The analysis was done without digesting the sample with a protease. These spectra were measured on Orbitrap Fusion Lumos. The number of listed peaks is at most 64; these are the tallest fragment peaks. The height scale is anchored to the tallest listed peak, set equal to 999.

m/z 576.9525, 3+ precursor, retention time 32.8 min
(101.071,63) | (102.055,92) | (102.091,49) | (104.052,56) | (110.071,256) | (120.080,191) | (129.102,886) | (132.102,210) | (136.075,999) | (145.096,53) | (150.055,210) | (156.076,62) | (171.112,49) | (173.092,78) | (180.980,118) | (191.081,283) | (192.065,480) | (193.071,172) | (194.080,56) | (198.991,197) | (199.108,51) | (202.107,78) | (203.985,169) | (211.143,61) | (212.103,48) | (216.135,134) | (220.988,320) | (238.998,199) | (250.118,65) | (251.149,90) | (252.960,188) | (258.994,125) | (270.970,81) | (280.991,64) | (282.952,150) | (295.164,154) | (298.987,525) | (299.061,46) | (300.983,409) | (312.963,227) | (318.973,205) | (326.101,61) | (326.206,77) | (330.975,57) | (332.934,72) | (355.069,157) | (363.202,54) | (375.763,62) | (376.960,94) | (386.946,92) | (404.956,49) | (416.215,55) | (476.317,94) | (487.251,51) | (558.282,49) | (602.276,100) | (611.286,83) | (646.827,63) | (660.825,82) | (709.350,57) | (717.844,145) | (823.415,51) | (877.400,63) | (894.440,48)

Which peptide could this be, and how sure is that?
#1 SKAEADQFKESVNYL (prob. 0.99)

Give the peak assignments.
101.07 (imm(Q)), 102.06 (imm(E)), 120.08 (imm(F)), 132.10 (y1), 136.08 (imm(Y)), 199.11 (b2-NH3), 216.14 (b2), 295.16 (y2), 416.22 (b4), 487.25 (b5), 602.28 (b6), 611.29 (b11²⁺), 660.83 (b12²⁺), 717.84 (b13²⁺), 877.40 (b8)

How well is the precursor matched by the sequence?
Against the calculated m/z of 576.9528, the error is -0.6 ppm.

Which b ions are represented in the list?
b2, b4, b5, b6, b8, b11, b12 and b13.

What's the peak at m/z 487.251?
The m/z 487.251 peak is b5, meaning the first 5 residues (SKAEA), charge 1+.

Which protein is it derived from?
Uncharacterized protein LOC103517373 isoform X1 (LOC103517373, A0A1S3DF03), residues 66 to 80.